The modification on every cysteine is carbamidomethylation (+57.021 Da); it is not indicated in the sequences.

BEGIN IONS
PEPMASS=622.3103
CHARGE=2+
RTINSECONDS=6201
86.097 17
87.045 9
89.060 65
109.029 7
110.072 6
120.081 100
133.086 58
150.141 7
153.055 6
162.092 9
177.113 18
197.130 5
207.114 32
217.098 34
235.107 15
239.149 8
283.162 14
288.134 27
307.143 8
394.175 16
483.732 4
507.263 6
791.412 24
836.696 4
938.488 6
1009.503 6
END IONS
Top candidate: FSAFGNILSCK [firm, 99%]
PTMs: only the fixed ones; Calculated mass: 1242.6067 Da; Precursor error: -0.5 ppm; Peptide ends: one end was not made by the enzyme
Ion assignments: 120.081 is imm(F), 217.098 is b2-H2O, 207.114 is a2, 288.134 is b3-H2O, 791.412 is y7, 86.097 is imm(L/I), 394.175 is y3, 235.107 is b2, 307.143 is y2, 507.263 is y4, 938.488 is y8, 1009.503 is y9

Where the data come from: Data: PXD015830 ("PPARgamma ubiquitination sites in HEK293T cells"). organism=Homo sapiens. Recorded for this sample: strain: HEK293T. The protease here was trypsin. Recorded on Q Exactive.